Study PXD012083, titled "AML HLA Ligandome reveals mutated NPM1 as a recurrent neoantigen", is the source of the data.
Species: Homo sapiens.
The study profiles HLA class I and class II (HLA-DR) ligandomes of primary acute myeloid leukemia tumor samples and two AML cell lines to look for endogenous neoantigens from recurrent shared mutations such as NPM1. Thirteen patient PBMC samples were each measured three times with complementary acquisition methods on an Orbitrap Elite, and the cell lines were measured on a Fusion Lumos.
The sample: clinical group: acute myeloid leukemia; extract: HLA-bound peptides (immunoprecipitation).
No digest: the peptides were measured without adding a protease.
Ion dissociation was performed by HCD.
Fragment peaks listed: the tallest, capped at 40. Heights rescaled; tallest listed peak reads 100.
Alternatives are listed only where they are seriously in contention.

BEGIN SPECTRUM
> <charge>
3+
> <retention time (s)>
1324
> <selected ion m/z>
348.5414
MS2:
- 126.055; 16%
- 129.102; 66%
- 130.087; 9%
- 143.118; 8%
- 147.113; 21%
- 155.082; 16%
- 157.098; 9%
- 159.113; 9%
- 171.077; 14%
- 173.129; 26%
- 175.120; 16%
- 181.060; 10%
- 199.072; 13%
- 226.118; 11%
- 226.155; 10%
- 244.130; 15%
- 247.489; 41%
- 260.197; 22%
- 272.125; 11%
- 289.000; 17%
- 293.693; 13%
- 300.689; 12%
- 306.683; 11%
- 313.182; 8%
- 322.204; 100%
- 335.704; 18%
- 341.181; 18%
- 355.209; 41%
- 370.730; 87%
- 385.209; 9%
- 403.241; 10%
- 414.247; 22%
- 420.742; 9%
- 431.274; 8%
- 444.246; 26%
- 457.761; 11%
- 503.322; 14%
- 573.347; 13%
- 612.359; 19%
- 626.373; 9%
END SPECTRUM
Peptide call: SIKDPKDLK
Chance of being right: 99%
Elemental formula: C46H82N12O15 | Monoisotopic mass: 1042.6023 Da | Intensity explained: 24% | Bond coverage: 4 of 8 | Source protein: Peroxisomal multifunctional enzyme type 2 (HSD17B4, P51659) | Protein's organism: Homo sapiens | Measured neutral mass: 1042.602 Da | Order not fixed by the main ion series: S1-D4, K6-D7
Marked peaks: y1-18 129.10; y1-17 130.09; y1 147.11; a2 173.13; y2 260.20; y5^2 300.69; b4 444.25; y4 503.32